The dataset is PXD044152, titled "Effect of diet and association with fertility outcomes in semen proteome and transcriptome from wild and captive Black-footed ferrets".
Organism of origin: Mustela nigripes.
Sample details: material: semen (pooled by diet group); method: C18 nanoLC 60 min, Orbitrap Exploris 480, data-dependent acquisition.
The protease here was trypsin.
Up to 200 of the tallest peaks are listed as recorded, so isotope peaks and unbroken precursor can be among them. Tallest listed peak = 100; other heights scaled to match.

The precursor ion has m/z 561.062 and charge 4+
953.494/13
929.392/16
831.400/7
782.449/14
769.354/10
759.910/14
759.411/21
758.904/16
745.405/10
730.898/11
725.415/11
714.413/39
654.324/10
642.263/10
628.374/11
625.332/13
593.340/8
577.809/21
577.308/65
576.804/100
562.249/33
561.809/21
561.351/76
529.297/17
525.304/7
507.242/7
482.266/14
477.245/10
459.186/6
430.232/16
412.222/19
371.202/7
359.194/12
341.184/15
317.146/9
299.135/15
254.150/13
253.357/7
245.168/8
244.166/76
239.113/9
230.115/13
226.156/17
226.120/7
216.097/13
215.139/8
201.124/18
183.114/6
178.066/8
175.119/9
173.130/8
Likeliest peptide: SQSKEPERPLPPLGPVAVDPK
Probability correct: 90%
Close rivals: none
Modified residues: none
Monoisotopic mass: 2240.2165 Da
Bonds covered: 9 of 20
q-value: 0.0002
Stretches of unproven order: S1-Q2, S3-L10, P12-L13, A17-V18, P20-K21
Ions assigned: 216.097: b2 | 226.156: y2-H2O | 244.166: y2 | 245.168: y2 isotope | 254.150: internal GPV | 341.184: y3-H2O | 359.194: y3 | 529.297: y5 | 576.804: b10²⁺ | 577.308: b10²⁺ isotope | 577.809: b10²⁺ 2nd isotope | 593.340: y12-NH3²⁺ | 625.332: b11²⁺ | 628.374: y6 | 725.415: y7 | 758.904: b14²⁺ | 759.411: b14²⁺ isotope | 759.910: b14²⁺ 2nd isotope | 782.449: y8